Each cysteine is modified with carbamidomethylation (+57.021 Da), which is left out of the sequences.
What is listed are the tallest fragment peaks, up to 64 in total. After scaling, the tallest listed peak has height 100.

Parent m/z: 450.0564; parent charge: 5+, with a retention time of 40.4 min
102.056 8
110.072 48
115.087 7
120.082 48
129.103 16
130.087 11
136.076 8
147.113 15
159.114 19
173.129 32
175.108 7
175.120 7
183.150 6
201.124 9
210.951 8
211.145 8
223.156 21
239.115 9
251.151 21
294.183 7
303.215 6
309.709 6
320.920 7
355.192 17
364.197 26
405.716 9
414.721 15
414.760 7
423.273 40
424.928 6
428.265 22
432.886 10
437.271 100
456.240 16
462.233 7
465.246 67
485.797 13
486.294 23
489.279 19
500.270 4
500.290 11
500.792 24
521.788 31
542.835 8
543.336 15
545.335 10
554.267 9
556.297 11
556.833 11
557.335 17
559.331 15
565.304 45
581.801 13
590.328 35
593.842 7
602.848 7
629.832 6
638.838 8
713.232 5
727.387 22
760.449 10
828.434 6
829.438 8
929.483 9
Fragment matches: 147.11 y1 +K; 303.22 y2 +R; 489.28 y4 +GE; 590.33 y5 +T; 727.39 y6 +H; 364.20 y6^2; 828.43 y7 +T; 414.72 y7^2; 929.48 y8 +T; 465.25 y8^2; 521.79 y9^2 +L; 565.30 y10^2 +S; 638.84 y11^2 +F; 251.15 b2 +HI; 437.27 b9^2; 485.80 b10^2 +P; 559.33 b11^2 +F; 602.85 b12^2 +S; 129.10 y1-H2O; 130.09 y1-NH3; 355.19 y6-H2O^2; 405.72 y7-H2O^2; 456.24 y8-H2O^2; 556.30 y10-H2O^2; 629.83 y11-H2O^2; 428.27 b9-H2O^2; 593.84 b12-H2O^2; 223.16 a2; 173.13 int. SL-CO; 183.15 int. PL-CO; 201.12 int. SL; 211.15 int. PL; 239.12 int. TH; 102.06 immonium E; 110.07 immonium H; 120.08 immonium F
Interpretation: HIGKPLLGGPFSLTTHTGERK
Match confidence: near certain
Formula: C101H164N30O28 | Calculated monoisotopic mass: 2245.2331 Da | Precursor mass error: +5.5 ppm | Matched intensity: 71% | Cleavages seen: 12 of 20 | Order not shown by the fragments: H1-I2, G3-G9, G18-E19

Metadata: The sample was prepared from Homo sapiens. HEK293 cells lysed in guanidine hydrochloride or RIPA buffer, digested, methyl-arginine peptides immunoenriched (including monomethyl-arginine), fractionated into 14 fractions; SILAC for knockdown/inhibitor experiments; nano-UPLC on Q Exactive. Recorded for this sample: strain: HEK293; material: cells; fraction: 14. The digestion used trypsin. Method used for fragmentation: HCD.